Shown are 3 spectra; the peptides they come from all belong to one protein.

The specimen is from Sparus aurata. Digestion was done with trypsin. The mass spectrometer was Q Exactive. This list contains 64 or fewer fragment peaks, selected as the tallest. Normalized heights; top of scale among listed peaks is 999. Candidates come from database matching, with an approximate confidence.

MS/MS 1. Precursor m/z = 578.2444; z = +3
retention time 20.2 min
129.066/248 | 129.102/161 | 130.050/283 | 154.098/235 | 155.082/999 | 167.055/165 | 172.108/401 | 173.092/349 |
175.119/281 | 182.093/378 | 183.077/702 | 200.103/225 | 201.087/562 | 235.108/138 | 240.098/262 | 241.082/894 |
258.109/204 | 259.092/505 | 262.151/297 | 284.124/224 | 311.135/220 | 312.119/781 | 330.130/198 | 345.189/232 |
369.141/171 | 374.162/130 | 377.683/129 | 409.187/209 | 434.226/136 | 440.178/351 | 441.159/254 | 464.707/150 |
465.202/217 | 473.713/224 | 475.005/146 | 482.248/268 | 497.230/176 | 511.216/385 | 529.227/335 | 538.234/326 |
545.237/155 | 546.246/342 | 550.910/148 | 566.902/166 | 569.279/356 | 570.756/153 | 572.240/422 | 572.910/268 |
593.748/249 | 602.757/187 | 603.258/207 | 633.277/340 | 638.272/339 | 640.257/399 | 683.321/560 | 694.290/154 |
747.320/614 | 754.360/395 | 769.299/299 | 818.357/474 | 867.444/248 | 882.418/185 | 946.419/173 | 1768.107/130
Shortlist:
* QAEEAEEQANSHM(ox)SR: near certain
Annotation:
172.108,a2
173.092,internal AE-CO
175.119,y1
182.093,b2-H2O
183.077,b2-NH3
200.103,b2
201.087,internal AE
240.098,internal EQ-H2O
241.082,internal EE-H2O
258.109,internal EQ
259.092,internal EE
262.151,y2
311.135,b3-H2O
312.119,b3-NH3
330.130,internal AEE
345.189,y3-CH4SO
374.162,y6++
409.187,y3
440.178,b4-H2O
441.159,b4-NH3
464.707,y8-H2O++
465.202,y8-NH3++
473.713,y8++
482.248,y4-CH4SO
511.216,b5-H2O
529.227,b5
538.234,y9++
546.246,y4
569.279,y5-CH4SO
570.756,y10-CH4SO++
572.240,parent-H2O+++
593.748,y10-H2O++
602.757,y10++
603.258,y10++ M+1
633.277,y5
638.272,y11++
640.257,b6-H2O
683.321,y6-CH4SO
747.320,y6
754.360,y7-CH4SO
769.299,b7-H2O
818.357,y7
882.418,y8-CH4SO
946.419,y8

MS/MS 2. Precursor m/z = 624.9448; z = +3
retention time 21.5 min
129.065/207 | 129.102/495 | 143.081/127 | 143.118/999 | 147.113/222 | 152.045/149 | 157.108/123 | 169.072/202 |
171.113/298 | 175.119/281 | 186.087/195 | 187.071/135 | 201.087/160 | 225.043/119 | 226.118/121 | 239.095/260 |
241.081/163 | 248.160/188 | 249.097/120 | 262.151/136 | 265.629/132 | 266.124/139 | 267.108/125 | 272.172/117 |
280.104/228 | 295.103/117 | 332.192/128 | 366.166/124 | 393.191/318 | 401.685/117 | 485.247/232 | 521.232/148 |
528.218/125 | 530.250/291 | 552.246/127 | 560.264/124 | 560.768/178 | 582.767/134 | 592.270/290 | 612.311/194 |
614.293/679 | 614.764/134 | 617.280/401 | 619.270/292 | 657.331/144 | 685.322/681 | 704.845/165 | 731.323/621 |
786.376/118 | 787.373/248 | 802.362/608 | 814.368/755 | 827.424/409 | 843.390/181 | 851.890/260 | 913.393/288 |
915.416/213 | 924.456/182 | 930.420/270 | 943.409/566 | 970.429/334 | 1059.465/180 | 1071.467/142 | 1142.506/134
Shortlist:
* RQAEEAEEQANSHMSR: near certain
Annotation:
157.108,y1-H2O
175.119,y1
186.087,internal AN
201.087,internal AE
262.151,y2
265.629,y4++
366.166,y6++
393.191,y3
401.685,y7++
485.247,b4
521.232,y9-H2O++
530.250,y4
614.293,b5
617.280,y5
619.270,parent-NH3+++
657.331,a6
685.322,b6
731.323,y6
786.376,a7
802.362,y7
814.368,b7
913.393,y8-NH3
915.416,a8
930.420,y8
943.409,b8
1059.465,y9
1071.467,b9
1142.506,b10

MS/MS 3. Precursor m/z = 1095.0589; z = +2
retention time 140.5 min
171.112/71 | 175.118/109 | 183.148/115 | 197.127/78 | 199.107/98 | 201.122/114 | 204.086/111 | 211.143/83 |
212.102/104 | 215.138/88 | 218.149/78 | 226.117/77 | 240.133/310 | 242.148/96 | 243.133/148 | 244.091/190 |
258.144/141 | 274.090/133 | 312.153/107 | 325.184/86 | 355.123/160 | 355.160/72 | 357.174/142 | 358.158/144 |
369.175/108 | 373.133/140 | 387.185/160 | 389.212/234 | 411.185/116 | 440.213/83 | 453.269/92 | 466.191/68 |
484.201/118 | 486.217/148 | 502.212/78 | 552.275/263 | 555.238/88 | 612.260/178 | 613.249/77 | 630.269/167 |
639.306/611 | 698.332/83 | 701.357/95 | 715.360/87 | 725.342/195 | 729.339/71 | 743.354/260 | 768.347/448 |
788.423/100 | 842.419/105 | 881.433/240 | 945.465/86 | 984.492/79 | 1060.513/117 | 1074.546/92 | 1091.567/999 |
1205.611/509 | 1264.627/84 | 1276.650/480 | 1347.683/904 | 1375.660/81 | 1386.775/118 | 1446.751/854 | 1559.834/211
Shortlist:
* GSLEDQIVAANPLLESYGNAK: near certain
Annotation:
171.112,internal VA
183.148,internal PL-CO
201.122,y2-NH3
211.143,internal PL
212.102,internal NP
215.138,internal LE-CO
218.149,y2
240.133,b3-H2O
242.148,internal QI
243.133,internal LE
244.091,internal DQ
258.144,b3
325.184,internal NPL
355.123,internal EDQ-H2O
357.174,internal DQI
358.158,internal LED
369.175,b4-H2O
373.133,internal EDQ
387.185,b4
389.212,y4
453.269,internal PLLE
484.201,b5-H2O
486.217,internal LEDQ
502.212,b5
552.275,y5
612.260,b6-H2O
613.249,b6-NH3
630.269,b6
639.306,y6
715.360,y14-NH3++
725.342,b7-H2O
743.354,b7
768.347,y7
842.419,b8
881.433,y8
984.492,b10
1074.546,y10-NH3
1091.567,y10
1205.611,y11
1276.650,y12
1347.683,y13
1446.751,y14
1559.834,y15

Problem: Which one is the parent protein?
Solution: Myosin heavy chain, fast skeletal muscle-like (LOC115575697, A0A671WZI1).